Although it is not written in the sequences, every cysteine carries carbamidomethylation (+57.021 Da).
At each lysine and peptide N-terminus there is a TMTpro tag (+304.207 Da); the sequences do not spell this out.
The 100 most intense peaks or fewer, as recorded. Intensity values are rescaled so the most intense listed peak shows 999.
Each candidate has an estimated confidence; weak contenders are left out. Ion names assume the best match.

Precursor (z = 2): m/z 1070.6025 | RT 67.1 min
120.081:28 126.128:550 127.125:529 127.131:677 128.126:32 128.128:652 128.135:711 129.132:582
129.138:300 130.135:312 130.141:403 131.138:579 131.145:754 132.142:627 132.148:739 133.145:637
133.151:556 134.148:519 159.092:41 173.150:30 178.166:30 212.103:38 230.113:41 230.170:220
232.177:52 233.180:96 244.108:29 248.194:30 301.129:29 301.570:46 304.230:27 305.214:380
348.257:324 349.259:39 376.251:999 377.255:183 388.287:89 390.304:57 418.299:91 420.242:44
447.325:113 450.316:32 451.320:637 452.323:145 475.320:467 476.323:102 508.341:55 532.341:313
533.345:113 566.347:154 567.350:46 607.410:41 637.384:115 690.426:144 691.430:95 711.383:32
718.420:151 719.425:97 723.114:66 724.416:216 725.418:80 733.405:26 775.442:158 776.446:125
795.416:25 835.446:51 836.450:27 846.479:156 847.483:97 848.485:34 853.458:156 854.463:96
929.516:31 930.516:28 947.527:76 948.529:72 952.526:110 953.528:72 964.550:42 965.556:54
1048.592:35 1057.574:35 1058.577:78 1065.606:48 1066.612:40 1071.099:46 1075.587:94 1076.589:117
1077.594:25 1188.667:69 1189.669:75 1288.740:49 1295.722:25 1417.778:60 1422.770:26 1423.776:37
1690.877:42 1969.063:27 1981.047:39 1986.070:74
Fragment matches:
- tag reporter, 126.128
- tag reporter, 127.125
- tag reporter, 127.131
- tag reporter, 128.126
- tag reporter, 128.128
- tag reporter, 128.135
- tag reporter, 129.132
- tag reporter, 129.138
- tag reporter, 130.135
- tag reporter, 130.141
- tag reporter, 131.138
- tag reporter, 131.145
- tag reporter, 132.142
- tag reporter, 132.148
- tag reporter, 133.145
- tag reporter, 133.151
- tag reporter, 134.148
- imm. W, 159.092
- TQ-H2O internal, 212.103
- TQ internal, 230.113
- GW internal, 244.108
- GWG internal, 301.129
- whole tag, 305.214
- a_1, 348.257
- a_1 M+1, 349.259
- b_1, 376.251
- b_1 M+1, 377.255
- a_2, 447.325
- y_1, 451.320
- y_1 M+1, 452.323
- b_2, 475.320
- b_2 M+1, 476.323
- b_3, 532.341
- b_3 M+1, 533.345
- y_2, 566.347
- y_2 M+1, 567.350
- y_3, 637.384
- a_4, 690.426
- a_4 M+1, 691.430
- b_4, 718.420
- b_4 M+1, 719.425
- y_4, 724.416
- y_4 M+1, 725.418
- b_5, 775.442
- b_5 M+1, 776.446
- y_5-H2O, 835.446
- y_5-H2O M+1, 836.450
- b_6, 846.479
- b_6 M+1, 847.483
- b_6 M+2, 848.485
- y_5, 853.458
- y_5 M+1, 854.463
- b_7-H2O, 929.516
- b_7-H2O M+1, 930.516
- b_7, 947.527
- b_7 M+1, 948.529
- y_6, 952.526
- y_6 M+1, 953.528
- y_7-NH3, 1048.592
- b_8-H2O, 1057.574
- y_7, 1065.606
- y_7 M+1, 1066.612
- b_8, 1075.587
- b_8 M+1, 1076.589
- b_8 M+2, 1077.594
- b_9, 1188.667
- b_9 M+1, 1189.669
- y_11, 1422.770
- y_11 M+1, 1423.776
Plausible peptides:
1) AVGWGATQLVESADK | 99%
Chemical formula: C83[13C]14H156N20[15N]4O29
Theoretical neutral mass: 2139.1821 Da
Share of listed intensity explained: 91%
Protein: Huntingtin-interacting protein 1-related protein (Hip1r, Q99PW9)
Protein's organism: Rattus norvegicus
Measured neutral mass: 2139.190 Da
Residues the ladder does not order: none

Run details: Species: Rattus norvegicus. Protein cleavage by trypsin. For these measurements the instrument was Orbitrap Fusion and fragmentation was done by HCD.